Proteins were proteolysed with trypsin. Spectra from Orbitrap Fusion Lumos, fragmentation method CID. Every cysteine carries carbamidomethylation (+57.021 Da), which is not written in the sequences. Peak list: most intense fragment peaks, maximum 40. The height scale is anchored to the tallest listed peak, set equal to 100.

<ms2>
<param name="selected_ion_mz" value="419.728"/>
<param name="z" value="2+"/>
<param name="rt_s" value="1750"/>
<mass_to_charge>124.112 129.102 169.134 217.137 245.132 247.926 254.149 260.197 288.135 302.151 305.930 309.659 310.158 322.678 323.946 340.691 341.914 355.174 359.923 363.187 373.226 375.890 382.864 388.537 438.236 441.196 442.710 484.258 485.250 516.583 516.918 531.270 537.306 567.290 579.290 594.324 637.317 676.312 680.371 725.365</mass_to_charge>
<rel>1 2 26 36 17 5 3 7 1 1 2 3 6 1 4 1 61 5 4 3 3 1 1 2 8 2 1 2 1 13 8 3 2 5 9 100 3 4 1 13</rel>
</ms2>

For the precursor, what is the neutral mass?
837.441 Da, from (m/z − 1.00728) × 2.

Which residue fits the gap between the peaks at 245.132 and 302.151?
Difference 57.019, in line with glycine (G) (residue mass 57.021).

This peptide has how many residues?
7 residues long.

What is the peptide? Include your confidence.
1) IMGVYQK (good)

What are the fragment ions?
438.236 (y3); 537.306 (y4); 594.324 (y5); 725.365 (y6); 363.187 (y6^2); 245.132 (b2); 302.151 (b3); 129.102 (y1-H2O); 217.137 (a2); 288.135 (int(MGV))

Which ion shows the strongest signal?
Assignment for m/z 594.324: y5, i.e. the last 5 residues (GVYQK), charge 1+.

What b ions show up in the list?
b2 and b3.

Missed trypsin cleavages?
It has none.

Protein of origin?
Ring-infected erythrocyte surface antigen (PF3D7_1149200, Q8IHN1), residues 697 to 703.